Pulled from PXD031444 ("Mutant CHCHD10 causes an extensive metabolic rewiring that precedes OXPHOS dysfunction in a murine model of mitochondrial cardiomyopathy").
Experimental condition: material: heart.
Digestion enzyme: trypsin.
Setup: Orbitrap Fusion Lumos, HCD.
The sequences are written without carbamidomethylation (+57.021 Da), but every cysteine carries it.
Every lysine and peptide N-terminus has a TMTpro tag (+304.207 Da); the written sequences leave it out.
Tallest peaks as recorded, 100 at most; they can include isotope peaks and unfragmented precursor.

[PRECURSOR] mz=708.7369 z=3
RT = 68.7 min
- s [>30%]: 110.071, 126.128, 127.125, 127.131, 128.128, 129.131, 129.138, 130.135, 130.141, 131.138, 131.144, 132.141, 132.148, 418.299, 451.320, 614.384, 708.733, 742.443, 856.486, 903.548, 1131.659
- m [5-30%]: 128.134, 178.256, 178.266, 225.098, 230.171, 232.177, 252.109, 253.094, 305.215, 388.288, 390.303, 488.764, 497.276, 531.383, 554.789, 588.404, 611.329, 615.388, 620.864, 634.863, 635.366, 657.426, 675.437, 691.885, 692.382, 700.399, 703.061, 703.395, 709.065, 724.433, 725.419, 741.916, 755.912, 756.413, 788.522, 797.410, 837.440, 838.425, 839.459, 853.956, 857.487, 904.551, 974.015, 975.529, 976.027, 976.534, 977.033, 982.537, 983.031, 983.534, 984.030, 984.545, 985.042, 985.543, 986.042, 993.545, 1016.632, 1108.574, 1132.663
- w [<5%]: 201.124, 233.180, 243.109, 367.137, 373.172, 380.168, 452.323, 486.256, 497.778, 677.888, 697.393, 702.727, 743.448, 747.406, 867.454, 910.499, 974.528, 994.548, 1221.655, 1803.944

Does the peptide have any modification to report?
The answer is no.

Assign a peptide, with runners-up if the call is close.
{"LLGSLDIDHNQYK": "99%"}

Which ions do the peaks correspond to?
* 110.071 = immonium H
* 126.128 = tag reporter
* 127.125 = tag reporter
* 127.131 = tag reporter
* 128.128 = tag reporter
* 128.134 = tag reporter
* 129.131 = tag reporter
* 129.138 = tag reporter
* 130.135 = tag reporter
* 130.141 = tag reporter
* 131.138 = tag reporter
* 131.144 = tag reporter
* 132.141 = tag reporter
* 132.148 = tag reporter
* 201.124 = internal-SL
* 225.098 = internal-DH-CO
* 243.109 = internal-NQ
* 252.109 = internal-HN
* 253.094 = internal-DH
* 305.215 = cleaved tag
* 367.137 = internal-DHN
* 373.172 = internal-GSLD
* 380.168 = internal-HNQ
* 390.303 = a1
* 418.299 = b1
* 451.320 = y1
* 452.323 = y1+i
* 488.764 = y5-NH3(2+)
* 497.276 = y5(2+)
* 497.778 = y5(2+)+i
* 531.383 = b2
* 554.789 = y6(2+)
* 588.404 = b3
* 611.329 = y7(2+)
* 614.384 = y2
* 615.388 = y2+i
* 634.863 = b9(2+)
* 635.366 = b9(2+)+i
* 657.426 = b4-H2O
* 675.437 = b4
* 691.885 = b10(2+)
* 692.382 = b10(2+)+i
* 702.727 = parent-H2O(3+)
* 703.061 = parent-NH3(3+)
* 703.395 = parent-NH3(3+)+i
* 708.733 = parent(3+)
* 709.065 = parent(3+)+i
* 724.433 = y3-H2O
* 725.419 = y3-NH3
* 742.443 = y3
* 743.448 = y3+i
* 747.406 = b11-NH3(2+)
* 755.912 = b11(2+)
* 756.413 = b11(2+)+i
* 788.522 = b5
* 797.410 = y11(2+)
* 837.440 = b12(2+)
* 839.459 = y4-NH3
* 853.956 = y12(2+)
* 856.486 = y4
* 857.487 = y4+i
* 903.548 = b6
* 904.551 = b6+i
* 993.545 = y5
* 994.548 = y5+i
* 1016.632 = b7
* 1108.574 = y6
* 1131.659 = b8
* 1132.663 = b8+i
* 1221.655 = y7

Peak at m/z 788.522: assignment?
m/z 788.522: b5, the first 5 residues (LLGSL), charge 1+.

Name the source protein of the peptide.
Myosin-6 (Myh6, Q02566), residues 747 to 759 (shared; other genes: 1).

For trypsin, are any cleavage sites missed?
No site was missed.